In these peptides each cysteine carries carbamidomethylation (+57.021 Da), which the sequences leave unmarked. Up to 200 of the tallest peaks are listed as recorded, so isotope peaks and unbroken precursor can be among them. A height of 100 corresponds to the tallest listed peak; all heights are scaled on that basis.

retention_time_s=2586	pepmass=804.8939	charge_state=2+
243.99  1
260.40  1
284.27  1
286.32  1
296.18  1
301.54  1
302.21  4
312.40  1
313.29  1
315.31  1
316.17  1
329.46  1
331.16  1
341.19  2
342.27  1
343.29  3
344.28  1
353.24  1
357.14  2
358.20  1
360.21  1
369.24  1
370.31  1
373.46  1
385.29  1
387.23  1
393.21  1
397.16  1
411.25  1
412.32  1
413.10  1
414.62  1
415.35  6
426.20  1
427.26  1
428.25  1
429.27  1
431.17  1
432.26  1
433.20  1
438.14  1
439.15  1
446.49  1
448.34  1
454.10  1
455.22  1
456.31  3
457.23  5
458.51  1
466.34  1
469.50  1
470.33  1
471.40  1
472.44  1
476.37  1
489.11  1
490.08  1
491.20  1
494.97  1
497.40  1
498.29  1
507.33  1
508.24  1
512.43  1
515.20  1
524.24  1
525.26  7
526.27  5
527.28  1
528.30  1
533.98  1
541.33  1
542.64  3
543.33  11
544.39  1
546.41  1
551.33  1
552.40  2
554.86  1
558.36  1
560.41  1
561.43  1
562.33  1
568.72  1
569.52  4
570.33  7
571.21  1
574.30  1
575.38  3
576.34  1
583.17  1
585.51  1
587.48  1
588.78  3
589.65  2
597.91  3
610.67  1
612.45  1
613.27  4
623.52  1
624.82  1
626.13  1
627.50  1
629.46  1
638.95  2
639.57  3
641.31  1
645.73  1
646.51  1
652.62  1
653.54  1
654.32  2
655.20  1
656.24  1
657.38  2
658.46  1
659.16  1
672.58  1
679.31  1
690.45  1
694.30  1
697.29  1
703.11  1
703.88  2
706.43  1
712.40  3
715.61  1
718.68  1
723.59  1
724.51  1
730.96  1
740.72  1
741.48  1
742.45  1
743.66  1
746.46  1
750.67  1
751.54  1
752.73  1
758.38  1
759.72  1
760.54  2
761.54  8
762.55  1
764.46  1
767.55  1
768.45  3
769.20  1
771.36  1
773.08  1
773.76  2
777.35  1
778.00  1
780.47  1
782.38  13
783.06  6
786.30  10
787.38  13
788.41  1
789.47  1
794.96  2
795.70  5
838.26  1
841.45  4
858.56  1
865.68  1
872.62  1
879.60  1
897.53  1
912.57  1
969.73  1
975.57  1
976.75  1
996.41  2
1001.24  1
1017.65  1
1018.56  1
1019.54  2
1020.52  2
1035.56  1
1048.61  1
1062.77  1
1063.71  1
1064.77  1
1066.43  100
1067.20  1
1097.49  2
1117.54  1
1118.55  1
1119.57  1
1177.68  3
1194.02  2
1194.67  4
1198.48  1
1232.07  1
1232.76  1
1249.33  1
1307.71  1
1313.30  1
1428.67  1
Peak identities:
613.27 y5
712.40 y6 +V
841.45 y7 +E
1066.43 y10 +PGA
1194.67 y11 +Q
597.91 y11(2+)
654.32 y12(2+) +L
761.54 y14(2+) +DV
302.21 b3 +SDV
415.35 b4 +L
543.33 b5 +Q
768.45 b8 +PGA
996.41 b10 +EV
1177.68 y11-NH3
588.78 y11-H2O(2+)
544.39 b5 isotope
Peptide: SDVLQPGAEVTTDDR(+6.02) 99%
Modified residues: a heavy SILAC label on R15
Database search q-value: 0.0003
From protein: SEC24 homolog C, COPII coat complex component (Sec24c, G3X972)
Protein positions: 916-930
Organism: Mus musculus
Neutral mass: 1607.773 Da

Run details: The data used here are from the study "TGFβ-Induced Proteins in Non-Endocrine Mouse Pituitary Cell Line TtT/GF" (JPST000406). This one is from Mus musculus. Conditions of this sample: strain: TtT/GF; material: cultured cells; silac mix: vehicle (light) and SB431542 TGFβ receptor I inhibitor (heavy); fraction: fraction 1. Proteolysis: trypsin. Note that the instrument was LTQ Orbitrap. Fragment m/z values are accurate only to about 0.5.